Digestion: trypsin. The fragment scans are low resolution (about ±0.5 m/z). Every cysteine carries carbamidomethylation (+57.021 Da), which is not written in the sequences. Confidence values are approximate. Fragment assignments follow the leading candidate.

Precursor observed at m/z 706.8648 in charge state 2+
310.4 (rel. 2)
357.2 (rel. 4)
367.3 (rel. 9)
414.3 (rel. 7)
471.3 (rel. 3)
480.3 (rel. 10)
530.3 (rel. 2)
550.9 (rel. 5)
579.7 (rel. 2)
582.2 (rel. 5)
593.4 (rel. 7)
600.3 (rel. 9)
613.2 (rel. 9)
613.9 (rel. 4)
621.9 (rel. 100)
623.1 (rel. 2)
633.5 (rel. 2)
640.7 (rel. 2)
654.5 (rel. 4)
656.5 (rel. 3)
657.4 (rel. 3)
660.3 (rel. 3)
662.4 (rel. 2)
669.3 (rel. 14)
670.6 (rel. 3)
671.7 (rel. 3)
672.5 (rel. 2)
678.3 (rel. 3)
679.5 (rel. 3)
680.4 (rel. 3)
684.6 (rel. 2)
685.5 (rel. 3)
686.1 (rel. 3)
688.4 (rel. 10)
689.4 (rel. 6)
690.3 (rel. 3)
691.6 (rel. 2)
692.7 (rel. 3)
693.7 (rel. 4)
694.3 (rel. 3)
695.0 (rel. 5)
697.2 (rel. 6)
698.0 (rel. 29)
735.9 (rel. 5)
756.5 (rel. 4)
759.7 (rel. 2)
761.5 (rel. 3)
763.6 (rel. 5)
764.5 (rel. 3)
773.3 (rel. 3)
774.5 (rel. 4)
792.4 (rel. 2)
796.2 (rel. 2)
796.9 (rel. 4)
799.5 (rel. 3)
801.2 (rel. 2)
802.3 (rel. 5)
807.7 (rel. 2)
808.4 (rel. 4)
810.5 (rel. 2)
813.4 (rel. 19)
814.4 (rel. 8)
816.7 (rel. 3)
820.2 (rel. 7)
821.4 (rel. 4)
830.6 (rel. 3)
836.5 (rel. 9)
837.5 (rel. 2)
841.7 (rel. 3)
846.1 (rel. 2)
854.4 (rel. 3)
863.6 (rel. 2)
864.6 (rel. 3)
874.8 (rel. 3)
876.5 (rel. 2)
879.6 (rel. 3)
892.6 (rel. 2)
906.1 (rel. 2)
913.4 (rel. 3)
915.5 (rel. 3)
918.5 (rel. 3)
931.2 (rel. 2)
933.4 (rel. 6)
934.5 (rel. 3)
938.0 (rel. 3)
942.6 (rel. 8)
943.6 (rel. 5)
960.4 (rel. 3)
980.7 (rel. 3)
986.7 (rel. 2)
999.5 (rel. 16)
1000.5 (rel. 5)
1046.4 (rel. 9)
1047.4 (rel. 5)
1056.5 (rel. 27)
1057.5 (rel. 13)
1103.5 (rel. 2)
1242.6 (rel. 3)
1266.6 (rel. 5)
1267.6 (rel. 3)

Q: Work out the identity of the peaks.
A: 357.2 b3, 367.3 y3, 414.3 b4, 471.3 b5, 480.3 y4, 582.2 b6-H2O, 593.4 y5, 600.3 b6, 621.9 y11^2, 669.3 y12-H2O^2, 698.0 prec-H2O^2, 756.5 y6, 802.3 b8-H2O, 813.4 y7, 814.4 y7 13C, 915.5 b9-H2O, 933.4 b9, 934.5 b9 13C, 942.6 y8, 943.6 y8 13C, 999.5 y9, 1000.5 y9 13C, 1046.4 b10, 1047.4 b10 13C, 1056.5 y10, 1057.5 y10 13C, 1103.5 b11, 1242.6 y11, 1266.6 b12, 1267.6 b12 13C

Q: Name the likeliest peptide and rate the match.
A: GLWGGEGYILGYK (confidence 99%)